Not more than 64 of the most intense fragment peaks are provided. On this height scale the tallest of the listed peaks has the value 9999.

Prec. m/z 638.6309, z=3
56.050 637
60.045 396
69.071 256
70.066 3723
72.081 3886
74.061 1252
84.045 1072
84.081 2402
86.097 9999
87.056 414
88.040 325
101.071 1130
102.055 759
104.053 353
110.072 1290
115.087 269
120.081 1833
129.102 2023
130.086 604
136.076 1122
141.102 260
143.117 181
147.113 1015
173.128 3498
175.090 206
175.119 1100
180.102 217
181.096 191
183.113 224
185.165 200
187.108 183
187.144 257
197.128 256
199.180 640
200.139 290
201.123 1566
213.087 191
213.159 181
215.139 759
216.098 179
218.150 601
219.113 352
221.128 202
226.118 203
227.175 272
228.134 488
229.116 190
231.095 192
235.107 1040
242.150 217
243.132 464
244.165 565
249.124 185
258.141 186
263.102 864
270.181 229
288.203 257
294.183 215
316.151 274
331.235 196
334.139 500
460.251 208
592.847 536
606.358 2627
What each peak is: [(147.113, "y1"), (74.061, "y1^2+"), (218.150, "y2"), (331.235, "y3"), (201.123, "b2"), (316.151, "b3"), (129.102, "y1-H2O"), (130.086, "y1-NH3"), (200.139, "y2-H2O"), (183.113, "b2-H2O"), (173.128, "a2"), (219.113, "int(FA)"), (229.116, "int(DI)"), (235.107, "int(DF-CO)"), (263.102, "int(DF)"), (334.139, "int(DFA)"), (60.045, "imm(S)"), (72.081, "imm(V)"), (84.045, "imm(E-H2O)"), (84.081, "imm(K-NH3)"), (86.097, "imm(L/I)"), (88.040, "imm(D)"), (102.055, "imm(E)"), (104.053, "imm(M)"), (120.081, "imm(F)")]
Interpretation: TVDFAASDSAMKDEDIAK
Match confidence: 0.90
PTMs: none | Chemical formula: C80H128N20O32S | Monoisotopic mass: 1912.8724 Da | Error: -0.8 ppm | Bonds covered: 5 of 17 | Residues whose order the peaks leave open: T1-V2, F4-D15

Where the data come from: Protease: trypsin. The instrument was Q Exactive HF, and the fragmentation method was HCD.